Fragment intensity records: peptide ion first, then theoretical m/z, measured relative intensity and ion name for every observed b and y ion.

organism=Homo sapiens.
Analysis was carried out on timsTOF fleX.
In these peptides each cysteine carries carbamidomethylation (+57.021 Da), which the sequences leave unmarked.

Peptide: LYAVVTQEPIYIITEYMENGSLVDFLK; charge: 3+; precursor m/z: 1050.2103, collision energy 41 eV
BEGIN PEAKS
348.192 | 14% <b(3)>
407.265 | 47% <y(3)>
447.260 | 51% <b(4)>
522.292 | 100% <y(4)>
546.329 | 19% <b(5)>
647.376 | 39% <b(6)>
734.445 | 49% <y(6)>
775.435 | 33% <b(7)>
821.477 | 12% <y(7)>
878.498 | 27% <y(8)>
879.935 | 47% <y(15)^2+>
904.477 | 62% <b(8)>
1114.614 | 21% <b(10)>
1121.584 | 43% <y(10)>
1252.624 | 48% <y(11)>
1277.678 | 13% <b(11)>
1302.151 | 22% <y(22)^2+>
1415.688 | 58% <y(12)>
1503.846 | 44% <b(13)>
END PEAKS

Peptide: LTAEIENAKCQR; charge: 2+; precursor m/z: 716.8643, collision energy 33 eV
BEGIN PEAKS
303.178 | 38% <y(2)>
415.219 | 45% <b(4)>
463.208 | 51% <y(3)>
528.303 | 35% <b(5)>
657.345 | 43% <b(6)>
662.340 | 40% <y(5)>
776.383 | 100% <y(6)>
842.425 | 28% <b(8)>
905.426 | 32% <y(7)>
1018.510 | 65% <y(8)>
1218.590 | 44% <y(10)>
END PEAKS

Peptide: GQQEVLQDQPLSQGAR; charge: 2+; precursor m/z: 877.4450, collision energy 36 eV
BEGIN PEAKS
246.156 | 12% <y(2)>
303.178 | 44% <y(3)>
314.146 | 26% <b(3)>
431.236 | 18% <y(4)>
443.188 | 37% <b(4)>
518.268 | 23% <y(5)>
542.257 | 50% <b(5)>
631.352 | 27% <y(6)>
655.341 | 37% <b(6)>
728.405 | 100% <y(7)>
783.400 | 26% <b(7)>
856.464 | 30% <y(8)>
898.427 | 18% <b(8)>
971.490 | 36% <y(9)>
1026.485 | 29% <b(9)>
1099.549 | 48% <y(10)>
1212.633 | 17% <y(11)>
1236.622 | 24% <b(11)>
1311.702 | 20% <y(12)>
1323.654 | 23% <b(12)>
1440.744 | 20% <y(13)>
1451.713 | 15% <b(13)>
1568.803 | 3% <y(14)>
END PEAKS

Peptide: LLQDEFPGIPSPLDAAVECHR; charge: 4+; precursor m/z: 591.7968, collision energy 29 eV
BEGIN PEAKS
312.178 | 42% <y(2)>
421.701 | 16% <y(7)^2+>
470.261 | 35% <b(4)>
472.209 | 51% <y(3)>
584.282 | 67% <y(10)^2+>
599.304 | 44% <b(5)>
601.251 | 54% <y(4)>
627.798 | 65% <y(11)^2+>
676.325 | 100% <y(12)^2+>
700.320 | 48% <y(5)>
746.372 | 36% <b(6)>
771.357 | 7% <y(6)>
809.904 | 38% <y(15)^2+>
842.394 | 37% <y(7)>
843.425 | 19% <b(7)>
883.438 | 31% <y(16)^2+>
900.446 | 95% <b(8)>
957.421 | 25% <y(8)>
1013.530 | 69% <b(9)>
1070.505 | 27% <y(9)>
1167.557 | 22% <y(10)>
1254.590 | 29% <y(11)>
1351.642 | 16% <y(12)>
END PEAKS

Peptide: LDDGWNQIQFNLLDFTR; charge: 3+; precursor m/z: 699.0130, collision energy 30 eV
BEGIN PEAKS
344.145 | 56% <b(3)>
423.235 | 46% <y(3)>
538.262 | 86% <y(4)>
577.304 | 60% <y(9)^2+>
587.246 | 45% <b(5)>
633.846 | 100% <y(10)^2+>
651.346 | 97% <y(5)>
764.430 | 51% <y(6)>
829.348 | 68% <b(7)>
878.473 | 49% <y(7)>
942.432 | 38% <b(8)>
1025.542 | 21% <y(8)>
1070.490 | 25% <b(9)>
1217.559 | 31% <b(10)>
1331.601 | 29% <b(11)>
END PEAKS

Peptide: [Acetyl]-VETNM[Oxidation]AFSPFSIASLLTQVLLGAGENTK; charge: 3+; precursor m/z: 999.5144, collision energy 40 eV
BEGIN PEAKS
362.203 | 51% <y(3)>
491.246 | 83% <y(4)>
548.267 | 100% <y(5)>
615.838 | 79% <y(12)^2+>
619.305 | 70% <y(6)>
633.255 | 38% <b(5)>
672.380 | 18% <y(13)^2+>
676.326 | 77% <y(7)>
704.292 | 52% <b(6)>
789.410 | 66% <y(8)>
851.360 | 32% <b(7)>
902.494 | 89% <y(9)>
938.392 | 25% <b(8)>
1001.563 | 43% <y(10)>
1129.621 | 42% <y(11)>
1230.669 | 30% <y(12)>
1269.546 | 40% <b(11)>
1382.630 | 48% <b(12)>
END PEAKS

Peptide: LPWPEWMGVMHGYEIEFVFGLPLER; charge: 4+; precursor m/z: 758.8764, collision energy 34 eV
BEGIN PEAKS
304.162 | 66% <y(2)>
416.240 | 59% <y(7)^2+>
417.246 | 31% <y(3)>
514.298 | 51% <y(4)>
627.382 | 6% <y(5)>
684.404 | 74% <y(6)>
831.472 | 23% <y(7)>
913.923 | 24% <b(15)^2+>
930.541 | 12% <y(8)>
978.445 | 73% <b(16)^2+>
1018.519 | 24% <y(17)^2+>
1051.979 | 100% <b(17)^2+>
1101.513 | 40% <b(18)^2+>
1203.558 | 53% <b(20)^2+>
END PEAKS

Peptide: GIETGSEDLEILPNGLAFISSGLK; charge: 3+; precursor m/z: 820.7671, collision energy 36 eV
BEGIN PEAKS
300.155 | 25% <b(3)>
317.218 | 28% <y(3)>
401.203 | 23% <b(4)>
404.250 | 29% <y(4)>
491.282 | 32% <y(5)>
545.257 | 46% <b(6)>
602.340 | 100% <y(12)^2+>
604.366 | 83% <y(6)>
658.882 | 62% <y(13)^2+>
674.299 | 23% <b(7)>
715.424 | 19% <y(14)^2+>
751.435 | 25% <y(7)>
779.946 | 8% <y(15)^2+>
789.326 | 22% <b(8)>
822.472 | 19% <y(8)>
902.410 | 24% <b(9)>
935.556 | 32% <y(9)>
958.522 | 29% <y(18)^2+>
992.578 | 52% <y(10)>
1031.453 | 28% <b(10)>
1106.620 | 14% <y(11)>
1144.537 | 26% <b(11)>
1203.673 | 29% <y(12)>
1257.621 | 56% <b(12)>
END PEAKS

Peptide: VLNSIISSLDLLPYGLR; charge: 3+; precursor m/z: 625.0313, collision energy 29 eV
BEGIN PEAKS
359.716 | 46% <y(6)^2+>
508.288 | 29% <y(4)>
527.319 | 27% <b(5)>
605.341 | 100% <y(5)>
640.403 | 45% <b(6)>
718.425 | 12% <y(6)>
727.435 | 40% <b(7)>
814.467 | 33% <b(8)>
831.509 | 39% <y(7)>
927.551 | 27% <b(9)>
946.536 | 39% <y(8)>
1042.578 | 50% <b(10)>
1146.652 | 35% <y(10)>
1155.662 | 20% <b(11)>
1233.684 | 34% <y(11)>
END PEAKS